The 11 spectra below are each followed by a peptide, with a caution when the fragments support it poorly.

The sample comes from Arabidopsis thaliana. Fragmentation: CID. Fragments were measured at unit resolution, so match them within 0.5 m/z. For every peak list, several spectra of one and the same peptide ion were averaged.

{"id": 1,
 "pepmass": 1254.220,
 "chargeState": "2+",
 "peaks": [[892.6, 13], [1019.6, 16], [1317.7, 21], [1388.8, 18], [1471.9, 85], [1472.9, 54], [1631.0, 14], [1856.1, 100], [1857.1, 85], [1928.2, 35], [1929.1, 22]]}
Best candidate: [iTRAQ8plex]-LYAPESAPALALNAQIEK[iTRAQ8plex] (probable, 90%)
Calculated mass: 2506.4256 Da; Bond coverage: 6 of 17
Fragment assignments:
m/z 892.6: y5
m/z 1471.9: y11
m/z 1856.1: y15
m/z 1317.7: b10
m/z 1388.8: b11 +A
m/z 1928.2: b16
m/z 1019.6: b7-17
m/z 1472.9: y11 iso1
m/z 1857.1: y15 iso1
m/z 1929.1: b16 iso1

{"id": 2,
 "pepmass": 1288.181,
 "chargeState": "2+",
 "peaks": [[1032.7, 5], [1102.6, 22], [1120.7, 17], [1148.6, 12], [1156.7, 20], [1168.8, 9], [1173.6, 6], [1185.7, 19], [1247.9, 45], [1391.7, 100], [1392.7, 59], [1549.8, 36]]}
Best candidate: [iTRAQ8plex]-VFTM[Oxidation]NLSAPFIC[Carbamidomethyl]EFFK[iTRAQ8plex] (uncertain, 60%)
Fragment assignments:
m/z 1391.7: y8
m/z 1549.8: y10 +SA
m/z 1156.7: a8
m/z 1392.7: y8 iso1

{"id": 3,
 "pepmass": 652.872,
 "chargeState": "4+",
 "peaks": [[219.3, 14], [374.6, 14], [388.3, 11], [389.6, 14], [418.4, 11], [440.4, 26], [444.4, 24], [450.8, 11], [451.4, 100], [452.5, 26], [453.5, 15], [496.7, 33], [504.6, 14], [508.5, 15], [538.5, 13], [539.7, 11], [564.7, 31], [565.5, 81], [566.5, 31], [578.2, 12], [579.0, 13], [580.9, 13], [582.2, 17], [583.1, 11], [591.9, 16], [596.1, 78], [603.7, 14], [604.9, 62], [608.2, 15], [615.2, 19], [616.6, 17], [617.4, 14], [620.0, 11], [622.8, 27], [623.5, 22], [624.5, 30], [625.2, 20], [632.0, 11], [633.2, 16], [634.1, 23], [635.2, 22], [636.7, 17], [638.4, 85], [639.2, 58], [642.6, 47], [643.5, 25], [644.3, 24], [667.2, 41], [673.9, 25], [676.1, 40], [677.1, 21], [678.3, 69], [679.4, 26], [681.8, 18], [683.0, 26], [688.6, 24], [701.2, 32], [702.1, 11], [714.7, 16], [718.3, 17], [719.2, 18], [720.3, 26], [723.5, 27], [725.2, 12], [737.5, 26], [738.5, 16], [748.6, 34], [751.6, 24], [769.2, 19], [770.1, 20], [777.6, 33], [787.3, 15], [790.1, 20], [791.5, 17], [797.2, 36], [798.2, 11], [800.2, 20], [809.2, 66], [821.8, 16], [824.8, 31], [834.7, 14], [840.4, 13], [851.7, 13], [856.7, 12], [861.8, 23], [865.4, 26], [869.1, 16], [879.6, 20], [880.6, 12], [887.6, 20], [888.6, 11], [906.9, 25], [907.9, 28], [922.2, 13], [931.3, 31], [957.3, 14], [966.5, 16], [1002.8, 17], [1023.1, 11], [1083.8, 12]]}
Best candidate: [iTRAQ8plex]-LC[Carbamidomethyl]AVMLDTVGPELQVINK[iTRAQ8plex] (secure, 99%)
Calculated mass: 2607.4589 Da; Bond coverage: 10 of 17
Fragment assignments:
m/z 451.4: y1 +K[iTRAQ8plex]
m/z 565.5: y2 +N
m/z 777.6: y4 +VI
m/z 701.2: y10^2+
m/z 751.6: y11^2+ +T
m/z 809.2: y12^2+ +D
m/z 931.3: y14^2+ +ML
m/z 418.4: b1 +[iTRAQ8plex]-L
m/z 748.6: b4 +C[Carbamidomethyl]AV
m/z 879.6: b5 +M
m/z 683.0: b10^2+
m/z 452.5: y1 iso1
m/z 566.5: y2 iso1
m/z 880.6: b5 iso1

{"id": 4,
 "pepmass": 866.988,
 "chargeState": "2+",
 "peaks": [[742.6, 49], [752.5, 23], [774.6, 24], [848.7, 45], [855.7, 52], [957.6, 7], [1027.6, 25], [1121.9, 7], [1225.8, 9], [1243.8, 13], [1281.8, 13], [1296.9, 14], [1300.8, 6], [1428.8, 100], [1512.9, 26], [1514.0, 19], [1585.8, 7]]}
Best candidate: [iTRAQ8plex]-ANSEATLGAYK[iTRAQ8plex] (probable, 90%)
Calculated mass: 1731.9617 Da; Bond coverage: 4 of 10
Fragment assignments:
m/z 742.6: y4
m/z 855.7: y5 +L
m/z 1027.6: y7 +AT
m/z 1243.8: y9 +SE
m/z 1225.8: y9-18

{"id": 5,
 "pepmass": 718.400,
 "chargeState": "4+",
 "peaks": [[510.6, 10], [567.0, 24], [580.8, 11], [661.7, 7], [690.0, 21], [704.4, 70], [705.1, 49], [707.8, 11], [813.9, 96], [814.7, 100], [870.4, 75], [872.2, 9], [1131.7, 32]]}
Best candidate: [iTRAQ8plex]-LIETGEAIIYSEPEK[iTRAQ8plex]PVMSR (uncertain, 60%)
Fragment assignments:
m/z 813.9: y11^2+
m/z 870.4: y12^2+ +I
m/z 580.8: y12^3+
m/z 1131.7: b8
m/z 704.4: b10^2+ or y16^3+

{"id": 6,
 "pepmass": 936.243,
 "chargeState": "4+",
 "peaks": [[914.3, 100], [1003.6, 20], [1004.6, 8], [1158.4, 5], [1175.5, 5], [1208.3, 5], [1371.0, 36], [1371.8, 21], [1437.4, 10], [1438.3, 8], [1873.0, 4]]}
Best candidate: [iTRAQ8plex]-QDLDLLPPEIDSAELEAFLGC[Carbamidomethyl]ELPSHPK[iTRAQ8plex] (uncertain, 60%)
Fragment assignments:
m/z 1371.0: y22^2+
m/z 914.3: y22^3+
m/z 1437.4: b23^2+

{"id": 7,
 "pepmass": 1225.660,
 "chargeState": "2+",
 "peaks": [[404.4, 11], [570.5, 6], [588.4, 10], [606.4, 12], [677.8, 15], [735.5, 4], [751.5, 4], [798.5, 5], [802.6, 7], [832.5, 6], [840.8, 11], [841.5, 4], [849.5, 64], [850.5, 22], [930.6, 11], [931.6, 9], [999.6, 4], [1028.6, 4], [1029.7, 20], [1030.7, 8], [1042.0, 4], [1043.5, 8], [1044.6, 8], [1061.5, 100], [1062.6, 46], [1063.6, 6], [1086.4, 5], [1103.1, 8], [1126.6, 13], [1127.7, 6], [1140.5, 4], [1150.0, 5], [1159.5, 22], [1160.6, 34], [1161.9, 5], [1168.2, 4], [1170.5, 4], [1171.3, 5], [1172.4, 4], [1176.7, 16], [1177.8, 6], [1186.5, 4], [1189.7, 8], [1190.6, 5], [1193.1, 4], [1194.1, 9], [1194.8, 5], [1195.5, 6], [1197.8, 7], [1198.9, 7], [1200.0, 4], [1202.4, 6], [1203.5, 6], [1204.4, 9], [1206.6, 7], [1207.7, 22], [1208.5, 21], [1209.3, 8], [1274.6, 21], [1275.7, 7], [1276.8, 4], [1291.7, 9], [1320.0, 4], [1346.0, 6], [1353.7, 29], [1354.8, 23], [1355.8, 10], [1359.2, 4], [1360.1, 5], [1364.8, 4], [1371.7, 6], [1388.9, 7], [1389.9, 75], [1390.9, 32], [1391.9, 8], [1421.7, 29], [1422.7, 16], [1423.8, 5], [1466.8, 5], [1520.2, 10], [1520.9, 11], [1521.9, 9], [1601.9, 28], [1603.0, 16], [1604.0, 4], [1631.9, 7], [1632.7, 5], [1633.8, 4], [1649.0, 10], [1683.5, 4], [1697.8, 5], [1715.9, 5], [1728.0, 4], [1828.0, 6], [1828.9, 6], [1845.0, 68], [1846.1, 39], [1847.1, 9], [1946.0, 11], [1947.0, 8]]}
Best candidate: [iTRAQ8plex]-VTTPVQVFNVPDNWNLFR (secure, 99%)
Calculated mass: 2449.3061 Da; Bond coverage: 11 of 17
Fragment assignments:
m/z 735.5: y5
m/z 849.5: y6 +N
m/z 1061.5: y8 +PD
m/z 1160.6: y9 +V
m/z 1274.6: y10 +N
m/z 1421.7: y11 +F
m/z 1520.9: y12 +V
m/z 1649.0: y13 +Q
m/z 1845.0: y15 +PV
m/z 1946.0: y16 +T
m/z 404.4: b1 +[iTRAQ8plex]-V
m/z 606.4: b3 +TT
m/z 802.6: b5 +PV
m/z 930.6: b6 +Q
m/z 1029.7: b7 +V
m/z 1176.7: b8 +F
m/z 1389.9: b10 +NV
m/z 1601.9: b12 +PD
m/z 1715.9: b13 +N
m/z 832.5: y6-17
m/z 1043.5: y8-18
m/z 1828.0: y15-17
m/z 588.4: b3-18
m/z 850.5: y6 iso1
m/z 1030.7: b7 iso1
m/z 1062.6: y8 iso1
m/z 1177.8: b8 iso1
m/z 1275.7: y10 iso1
m/z 1390.9: b10 iso1
m/z 1422.7: y11 iso1
m/z 1521.9: y12 iso1
m/z 1603.0: b12 iso1
m/z 1828.9: y15-17 iso1
m/z 1846.1: y15 iso1
m/z 1947.0: y16 iso1

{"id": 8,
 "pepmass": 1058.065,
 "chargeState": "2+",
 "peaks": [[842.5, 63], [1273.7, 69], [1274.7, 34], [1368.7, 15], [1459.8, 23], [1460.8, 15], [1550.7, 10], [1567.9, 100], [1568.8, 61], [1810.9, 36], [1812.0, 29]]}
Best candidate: [iTRAQ8plex]-TSYWPVEAEAEPK[iTRAQ8plex] (probable, 90%)
Calculated mass: 2114.1145 Da; Bond coverage: 3 of 12
Fragment assignments:
m/z 1273.7: y9
m/z 1459.8: y10 +W
m/z 842.5: b4
m/z 1567.9: b11
m/z 1550.7: b11-17
m/z 1274.7: y9 iso1
m/z 1460.8: y10 iso1
m/z 1568.8: b11 iso1

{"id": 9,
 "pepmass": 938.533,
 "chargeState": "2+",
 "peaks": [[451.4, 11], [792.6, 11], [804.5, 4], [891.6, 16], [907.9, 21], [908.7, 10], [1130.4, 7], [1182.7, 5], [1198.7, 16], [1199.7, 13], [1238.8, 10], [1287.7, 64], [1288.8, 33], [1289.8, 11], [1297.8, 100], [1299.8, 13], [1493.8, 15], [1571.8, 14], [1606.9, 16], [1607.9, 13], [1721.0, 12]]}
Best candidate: [iTRAQ8plex]-ANVPVAEVNVPVIGGH (secure, 99%)
Calculated mass: 1875.0521 Da; Bond coverage: 8 of 15
Fragment assignments:
m/z 792.6: y8
m/z 891.6: y9 +V
m/z 1287.7: y13
m/z 1198.7: b9
m/z 1297.8: b10 +V
m/z 1493.8: b12 +PV
m/z 1606.9: b13 +I
m/z 1721.0: b15 +GG
m/z 1199.7: b9 iso1
m/z 1288.8: y13 iso1
m/z 1607.9: b13 iso1

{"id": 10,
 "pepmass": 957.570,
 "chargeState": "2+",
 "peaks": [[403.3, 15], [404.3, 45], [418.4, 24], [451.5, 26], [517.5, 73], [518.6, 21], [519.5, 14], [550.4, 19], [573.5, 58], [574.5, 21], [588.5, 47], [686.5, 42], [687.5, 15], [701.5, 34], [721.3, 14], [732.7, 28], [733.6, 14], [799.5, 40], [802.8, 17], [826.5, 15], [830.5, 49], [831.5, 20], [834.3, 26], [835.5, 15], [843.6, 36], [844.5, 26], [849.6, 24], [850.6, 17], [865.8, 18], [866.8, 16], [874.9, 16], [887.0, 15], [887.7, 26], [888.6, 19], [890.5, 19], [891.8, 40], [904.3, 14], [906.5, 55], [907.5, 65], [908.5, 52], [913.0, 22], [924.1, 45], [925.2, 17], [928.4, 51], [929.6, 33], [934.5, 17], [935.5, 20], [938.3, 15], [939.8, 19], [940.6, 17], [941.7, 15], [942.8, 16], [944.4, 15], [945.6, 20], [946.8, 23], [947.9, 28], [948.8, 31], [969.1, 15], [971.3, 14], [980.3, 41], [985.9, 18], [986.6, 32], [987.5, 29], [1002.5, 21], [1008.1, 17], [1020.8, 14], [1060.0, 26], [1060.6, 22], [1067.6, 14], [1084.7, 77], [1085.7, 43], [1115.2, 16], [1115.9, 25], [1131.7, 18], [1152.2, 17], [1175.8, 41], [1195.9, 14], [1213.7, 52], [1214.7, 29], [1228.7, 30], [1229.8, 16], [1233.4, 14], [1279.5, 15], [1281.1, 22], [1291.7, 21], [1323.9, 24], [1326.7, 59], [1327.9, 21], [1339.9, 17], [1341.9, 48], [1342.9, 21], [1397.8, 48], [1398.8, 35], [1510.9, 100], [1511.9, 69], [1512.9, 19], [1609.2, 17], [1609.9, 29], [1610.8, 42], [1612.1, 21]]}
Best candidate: [iTRAQ8plex]-VLAIEGVELIGINNR (secure, 99%)
Calculated mass: 1913.1253 Da; Bond coverage: 11 of 14
Fragment assignments:
m/z 403.3: y3 +NNR
m/z 573.5: y5 +GI
m/z 686.5: y6 +I
m/z 799.5: y7 +L
m/z 928.4: y8 +E
m/z 1084.7: y10 +GV
m/z 1213.7: y11 +E
m/z 1326.7: y12 +I
m/z 1397.8: y13 +A
m/z 1510.9: y14 +L
m/z 404.3: b1 +[iTRAQ8plex]-V
m/z 517.5: b2 +L
m/z 588.5: b3 +A
m/z 701.5: b4 +I
m/z 830.5: b5 +E
m/z 887.7: b6 +G
m/z 986.6: b7 +V
m/z 1228.7: b9 +EL
m/z 1341.9: b10 +I
m/z 1067.6: y10-17
m/z 1323.9: b10-18
m/z 948.8: precursor-18^2+
m/z 518.6: b2 iso1
m/z 574.5: y5 iso1
m/z 687.5: y6 iso1
m/z 831.5: b5 iso1
m/z 1085.7: y10 iso1
m/z 1214.7: y11 iso1
m/z 1229.8: b9 iso1
m/z 1327.9: y12 iso1
m/z 1342.9: b10 iso1

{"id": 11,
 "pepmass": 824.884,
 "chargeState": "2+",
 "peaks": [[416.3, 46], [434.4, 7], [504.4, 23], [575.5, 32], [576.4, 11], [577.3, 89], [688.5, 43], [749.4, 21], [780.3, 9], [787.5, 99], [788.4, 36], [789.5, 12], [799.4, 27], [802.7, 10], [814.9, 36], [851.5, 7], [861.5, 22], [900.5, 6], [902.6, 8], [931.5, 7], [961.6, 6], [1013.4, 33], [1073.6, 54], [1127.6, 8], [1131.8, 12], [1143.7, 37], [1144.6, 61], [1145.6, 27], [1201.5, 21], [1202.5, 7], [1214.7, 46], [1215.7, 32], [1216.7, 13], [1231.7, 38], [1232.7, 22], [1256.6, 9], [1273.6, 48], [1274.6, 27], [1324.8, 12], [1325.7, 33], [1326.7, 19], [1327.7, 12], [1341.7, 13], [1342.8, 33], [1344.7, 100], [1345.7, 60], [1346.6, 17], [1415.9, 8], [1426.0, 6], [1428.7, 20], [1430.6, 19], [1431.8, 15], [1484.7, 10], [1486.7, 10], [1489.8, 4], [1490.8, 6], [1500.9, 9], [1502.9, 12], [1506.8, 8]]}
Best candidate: [iTRAQ8plex]-AEMYTGDEIC[Carbamidomethyl]R (secure, 99%)
Calculated mass: 1647.7539 Da; Bond coverage: 7 of 10
Fragment assignments:
m/z 577.3: y4
m/z 749.4: y6 +GD
m/z 1013.4: y8 +YT
m/z 1144.6: y9 +M
m/z 1273.6: y10 +E
m/z 799.4: b4
m/z 900.5: b5 +T
m/z 1201.5: b8 +GDE
m/z 1256.6: y10-17
m/z 1145.6: y9 iso1
m/z 1202.5: b8 iso1
m/z 1274.6: y10 iso1